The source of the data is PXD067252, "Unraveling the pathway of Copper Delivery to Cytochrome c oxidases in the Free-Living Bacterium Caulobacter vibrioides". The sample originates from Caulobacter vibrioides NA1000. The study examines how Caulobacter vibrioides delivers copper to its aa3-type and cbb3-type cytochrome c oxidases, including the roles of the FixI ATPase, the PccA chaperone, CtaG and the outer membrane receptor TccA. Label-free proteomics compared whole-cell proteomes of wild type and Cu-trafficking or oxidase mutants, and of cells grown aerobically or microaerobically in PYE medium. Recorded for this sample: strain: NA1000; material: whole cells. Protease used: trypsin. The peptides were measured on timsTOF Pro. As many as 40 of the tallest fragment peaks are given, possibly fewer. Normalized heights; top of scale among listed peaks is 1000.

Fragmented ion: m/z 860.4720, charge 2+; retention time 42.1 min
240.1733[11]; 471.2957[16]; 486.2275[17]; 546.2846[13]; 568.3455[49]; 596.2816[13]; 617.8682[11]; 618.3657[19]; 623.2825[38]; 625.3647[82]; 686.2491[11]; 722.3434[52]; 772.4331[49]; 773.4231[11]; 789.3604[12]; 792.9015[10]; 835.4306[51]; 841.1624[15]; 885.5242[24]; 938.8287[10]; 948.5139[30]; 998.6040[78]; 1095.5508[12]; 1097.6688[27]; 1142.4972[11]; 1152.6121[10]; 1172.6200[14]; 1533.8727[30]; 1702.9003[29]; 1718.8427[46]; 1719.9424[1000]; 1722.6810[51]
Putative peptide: GEALDHVLLFGPPGLGK, probability 99%
PTMs: none
Calculated monoisotopic mass: 1718.9356 Da
Intensity explained: 84%
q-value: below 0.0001
Species: Caulobacter vibrioides
Precursor neutral mass: 1718.929 Da
Peak assignments: 1719.9424 (parent), 625.3647 (y7), 998.6040 (y10), 722.3434 (b7), 835.4306 (b8), 568.3455 (y6), 772.4331 (y8), 623.2825 (b6), 1533.8727 (y15), 948.5139 (b9), 1097.6688 (y11), 885.5242 (y9), 486.2275 (b5), 471.2957 (y5), 617.8682 (y12^2), 1152.6121 (b11)